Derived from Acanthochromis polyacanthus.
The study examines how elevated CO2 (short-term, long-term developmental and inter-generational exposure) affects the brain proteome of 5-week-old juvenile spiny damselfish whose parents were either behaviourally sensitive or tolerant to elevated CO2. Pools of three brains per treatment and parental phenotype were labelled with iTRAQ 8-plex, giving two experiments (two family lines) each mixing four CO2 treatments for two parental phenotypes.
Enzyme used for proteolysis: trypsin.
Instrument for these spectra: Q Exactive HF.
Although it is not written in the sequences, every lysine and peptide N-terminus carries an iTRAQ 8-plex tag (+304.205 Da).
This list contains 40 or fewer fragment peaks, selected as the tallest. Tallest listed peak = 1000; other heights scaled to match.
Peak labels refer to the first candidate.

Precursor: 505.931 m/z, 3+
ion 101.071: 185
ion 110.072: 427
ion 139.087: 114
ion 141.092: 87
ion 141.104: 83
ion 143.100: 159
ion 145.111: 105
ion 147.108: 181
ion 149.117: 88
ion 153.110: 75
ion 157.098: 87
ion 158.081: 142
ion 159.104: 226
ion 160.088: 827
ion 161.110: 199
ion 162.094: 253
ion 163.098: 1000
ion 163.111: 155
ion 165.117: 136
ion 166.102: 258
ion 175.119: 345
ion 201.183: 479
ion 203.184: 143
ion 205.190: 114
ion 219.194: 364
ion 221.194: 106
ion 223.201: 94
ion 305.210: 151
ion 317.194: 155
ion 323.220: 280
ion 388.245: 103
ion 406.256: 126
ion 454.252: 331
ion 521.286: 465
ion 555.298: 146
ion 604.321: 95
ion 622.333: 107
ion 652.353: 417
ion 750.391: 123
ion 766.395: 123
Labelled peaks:
m/z 175.12: y1+ +R
m/z 317.19: y3+ +AA
m/z 454.25: y4+ +H
m/z 555.30: y5+ +T
m/z 652.35: y6+ +P
m/z 766.40: y7+ +N
m/z 406.26: b1+ +T
m/z 521.29: b2+ +D
m/z 622.33: b3+ +T
m/z 750.39: b4+ +Q
m/z 604.32: b3-H2O+
m/z 101.07: immonium Q
m/z 110.07: immonium H
m/z 305.21: whole tag
Candidates, best first: {"TDTQNPTHAAR": "confident"}
PTMs: only the fixed ones | Chemical formula: C55[13C]7H102N21[15N]O22 | Explained intensity: 35% | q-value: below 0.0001 | Order not fixed by the main ion series: none